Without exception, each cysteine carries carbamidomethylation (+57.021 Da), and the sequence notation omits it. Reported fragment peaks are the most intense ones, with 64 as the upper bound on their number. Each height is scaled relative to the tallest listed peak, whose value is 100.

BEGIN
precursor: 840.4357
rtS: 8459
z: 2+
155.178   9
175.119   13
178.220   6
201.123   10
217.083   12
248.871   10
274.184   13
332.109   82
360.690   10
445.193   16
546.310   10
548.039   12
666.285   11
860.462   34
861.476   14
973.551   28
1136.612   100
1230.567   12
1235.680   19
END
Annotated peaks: 175.119 y1 | 274.184 y2 | 860.462 y7 | 973.551 y8 | 1136.612 y9 | 1235.680 y10 | 217.083 b2 | 332.109 b3 | 445.193 b4
Peptide candidates:
1. TDDLVYLNVMELVR, 0.99
Precursor mass error: -1.9 ppm
Residues the ladder does not order: T1-D2, N8-L12

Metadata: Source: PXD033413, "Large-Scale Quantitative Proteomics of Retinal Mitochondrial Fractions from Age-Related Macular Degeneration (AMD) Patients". Taxon: Homo sapiens. Experimental condition: material: retinal pigment epithelium, organelle-enriched fraction; clinical group: no AMD (Minnesota Grading System stage 1). The digesting enzyme was trypsin. What were the spectra measured on? Orbitrap Fusion Lumos.